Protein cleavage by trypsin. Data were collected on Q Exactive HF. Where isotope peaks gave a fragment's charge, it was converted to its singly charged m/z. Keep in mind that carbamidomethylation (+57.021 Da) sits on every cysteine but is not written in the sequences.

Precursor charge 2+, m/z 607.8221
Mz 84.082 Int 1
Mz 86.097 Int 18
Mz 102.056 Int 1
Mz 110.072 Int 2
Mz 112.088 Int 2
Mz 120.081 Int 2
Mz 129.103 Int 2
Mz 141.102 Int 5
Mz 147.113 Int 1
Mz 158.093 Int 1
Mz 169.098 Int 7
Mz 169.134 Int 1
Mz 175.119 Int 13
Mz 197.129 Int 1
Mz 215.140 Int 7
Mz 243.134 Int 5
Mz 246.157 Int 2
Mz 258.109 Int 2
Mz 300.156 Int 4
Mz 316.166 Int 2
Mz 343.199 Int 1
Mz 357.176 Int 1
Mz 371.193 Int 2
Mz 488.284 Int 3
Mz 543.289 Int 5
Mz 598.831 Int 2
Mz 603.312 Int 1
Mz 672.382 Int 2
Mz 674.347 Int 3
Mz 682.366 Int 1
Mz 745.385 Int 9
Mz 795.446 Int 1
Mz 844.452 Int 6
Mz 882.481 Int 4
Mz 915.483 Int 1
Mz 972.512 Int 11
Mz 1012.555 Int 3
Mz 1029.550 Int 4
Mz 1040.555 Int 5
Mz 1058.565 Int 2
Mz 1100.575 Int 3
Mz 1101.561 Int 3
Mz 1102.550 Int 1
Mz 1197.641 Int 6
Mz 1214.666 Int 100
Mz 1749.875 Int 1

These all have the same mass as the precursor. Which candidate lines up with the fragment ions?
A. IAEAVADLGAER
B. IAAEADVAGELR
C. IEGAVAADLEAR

IEGAVAADLEAR, option C.

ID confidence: 0.99
Labelled peaks:
imm. L/I	86.097
imm. E	102.056
imm. R-NH3	112.088
y_1-NH3+	158.093
y_1+	175.119
a_2+	215.140
b_2+	243.134
y_2+	246.157
int EGA	258.109
b_3+	300.156
a_4+	343.199
int EGAV	357.176
b_4+	371.193
y_4+	488.284
y_5+	603.312
y_6+	674.347
y_7+	745.385
y_8+	844.452
y_9+	915.483
y_10+	972.512
y_11+	1101.561